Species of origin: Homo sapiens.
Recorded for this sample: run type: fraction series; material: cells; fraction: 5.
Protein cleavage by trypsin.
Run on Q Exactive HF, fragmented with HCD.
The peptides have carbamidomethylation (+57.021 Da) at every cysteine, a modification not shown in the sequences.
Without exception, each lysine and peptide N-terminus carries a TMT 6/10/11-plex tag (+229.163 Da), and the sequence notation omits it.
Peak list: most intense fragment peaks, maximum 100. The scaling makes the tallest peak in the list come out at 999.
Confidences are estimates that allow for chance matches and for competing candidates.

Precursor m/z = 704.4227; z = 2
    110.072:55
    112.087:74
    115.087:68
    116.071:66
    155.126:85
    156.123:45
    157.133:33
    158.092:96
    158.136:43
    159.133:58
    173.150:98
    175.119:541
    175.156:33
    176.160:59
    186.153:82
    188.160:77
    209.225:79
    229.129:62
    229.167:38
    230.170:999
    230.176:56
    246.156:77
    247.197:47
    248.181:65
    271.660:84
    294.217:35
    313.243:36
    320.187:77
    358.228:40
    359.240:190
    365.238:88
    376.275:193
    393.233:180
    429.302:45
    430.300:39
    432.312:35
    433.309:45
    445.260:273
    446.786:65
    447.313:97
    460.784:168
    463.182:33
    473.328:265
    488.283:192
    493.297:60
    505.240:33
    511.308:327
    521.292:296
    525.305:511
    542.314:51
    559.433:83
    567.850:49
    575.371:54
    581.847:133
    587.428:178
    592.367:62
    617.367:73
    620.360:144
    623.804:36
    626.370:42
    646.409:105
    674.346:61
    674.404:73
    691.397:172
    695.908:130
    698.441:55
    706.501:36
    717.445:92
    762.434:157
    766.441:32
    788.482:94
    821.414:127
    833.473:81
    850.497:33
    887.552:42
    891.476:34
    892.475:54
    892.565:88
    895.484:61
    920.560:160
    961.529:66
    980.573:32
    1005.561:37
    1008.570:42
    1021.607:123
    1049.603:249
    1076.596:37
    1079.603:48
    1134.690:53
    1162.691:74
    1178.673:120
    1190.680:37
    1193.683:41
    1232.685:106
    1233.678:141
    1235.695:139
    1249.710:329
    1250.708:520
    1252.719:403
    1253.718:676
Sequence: YQVAAAQAK [0.99]
Elemental formula: C58[13C]8H108N14[15N]2O17
Monoisotopic mass: 1406.8287 Da
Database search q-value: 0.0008
Neutral mass: 1406.831 Da
Stretches of unproven order: none
What each peak is:
ion	m/z
cleaved tag	230.170
a1	365.238
y1	376.275
b1	393.233
y2-H2O	429.302
y2	447.313
a2	493.297
b2	521.292
y3	575.371
a3	592.367
b3	620.360
y4	646.409
b4	691.397
p-NH3²⁺	695.908
y5	717.445
b5	762.434
y6	788.482
b6	833.473
y7	887.552
b7	961.529